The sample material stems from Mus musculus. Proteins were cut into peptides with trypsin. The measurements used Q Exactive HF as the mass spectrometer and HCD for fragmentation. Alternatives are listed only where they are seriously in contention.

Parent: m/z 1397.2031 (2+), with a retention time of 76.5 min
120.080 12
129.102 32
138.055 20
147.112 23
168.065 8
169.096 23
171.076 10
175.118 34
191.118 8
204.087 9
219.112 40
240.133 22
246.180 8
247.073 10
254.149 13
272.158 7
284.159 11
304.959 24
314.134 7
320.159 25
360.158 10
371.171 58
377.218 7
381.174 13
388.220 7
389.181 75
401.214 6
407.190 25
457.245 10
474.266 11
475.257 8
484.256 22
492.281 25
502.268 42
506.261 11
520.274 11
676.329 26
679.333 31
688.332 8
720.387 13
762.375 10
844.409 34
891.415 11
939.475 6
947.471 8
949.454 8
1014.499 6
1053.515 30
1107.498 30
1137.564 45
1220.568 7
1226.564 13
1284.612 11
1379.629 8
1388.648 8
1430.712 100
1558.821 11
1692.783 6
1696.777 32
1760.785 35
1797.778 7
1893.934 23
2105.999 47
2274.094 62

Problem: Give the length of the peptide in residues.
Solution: The peptide is 25 residues long.

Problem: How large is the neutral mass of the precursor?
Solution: Subtract 1.00728 from the m/z and multiply the result by 2: 2792.392 Da.

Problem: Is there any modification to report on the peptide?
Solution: No, none.

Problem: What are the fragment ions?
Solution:
ion	m/z
y1 +K	147.112
y2 +V	246.180
y3 +M	377.218
y4 +E	506.261
y6 +QQ	762.375
y7 +E	891.415
y9 +SE	1107.498
y10 +L	1220.568
y12 +PL	1430.712
y13 +K	1558.821
y16 +TSF	1893.934
y16++	947.471
y18 +PD	2105.999
y18++	1053.515
y20 +PA	2274.094
y20++	1137.564
b2 +AF	219.112
b3 +T	320.159
b4 +S	407.190
b5 +L	520.274
y1-H2O	129.102
b4-H2O	389.181
b5-H2O	502.268
a2	191.118
a5	492.281
int(PA)	169.096
int(PDT)	314.134
int(EMV)	360.158
int(PAPD)	381.174
int(PDTSFK)	676.329
imm F	120.080

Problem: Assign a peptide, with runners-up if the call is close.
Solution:
- AFTSLPAPDTSFKPLLSEEQQEMVK (99%)

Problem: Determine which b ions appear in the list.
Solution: b2, b3, b4 and b5.